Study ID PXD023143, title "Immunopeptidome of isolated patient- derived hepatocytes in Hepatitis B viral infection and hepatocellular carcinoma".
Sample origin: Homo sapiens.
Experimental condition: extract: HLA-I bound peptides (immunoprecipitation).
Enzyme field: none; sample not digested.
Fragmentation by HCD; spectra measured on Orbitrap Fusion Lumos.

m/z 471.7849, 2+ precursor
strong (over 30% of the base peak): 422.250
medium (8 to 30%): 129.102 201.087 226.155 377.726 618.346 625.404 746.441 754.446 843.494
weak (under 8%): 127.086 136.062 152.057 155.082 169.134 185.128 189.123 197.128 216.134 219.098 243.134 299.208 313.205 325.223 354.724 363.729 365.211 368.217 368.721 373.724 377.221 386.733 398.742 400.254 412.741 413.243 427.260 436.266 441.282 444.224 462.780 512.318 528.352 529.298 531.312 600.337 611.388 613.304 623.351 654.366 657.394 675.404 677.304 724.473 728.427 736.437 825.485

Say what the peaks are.
| m/z | ion |
|---|---|
| 219.098 | y2 +EA |
| 531.312 | y5 +KAL |
| 618.346 | y6 +S |
| 746.441 | y7 +K |
| 373.724 | y7++ |
| 843.494 | y8 +P |
| 422.250 | y8++ |
| 197.128 | b2 +VP |
| 325.223 | b3 +K |
| 611.388 | b6 +SKA |
| 724.473 | b7 +L |
| 427.260 | b8++ +E |
| 201.087 | y2-H2O |
| 600.337 | y6-H2O |
| 728.427 | y7-H2O |
| 365.211 | y7-NH3++ |
| 825.485 | y8-H2O |
| 413.243 | y8-H2O++ |
| 169.134 | a2 |
| 462.780 | precursor-H2O++ |
| 185.128 | int(AL) |
| 216.134 | int(KS) |
| 226.155 | int(PK) |
| 243.134 | int(LE) |
| 400.254 | int(SKAL) |
| 441.282 | int(PKSK) |
| 512.318 | int(PKSKA) |
| 625.404 | int(PKSKAL) |

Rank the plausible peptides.
VPKSKALEA (confident, 99%)

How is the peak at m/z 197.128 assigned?
Ion: b2. m/z: 197.128. Corresponds to the first 2 residues (VP), charge 1+.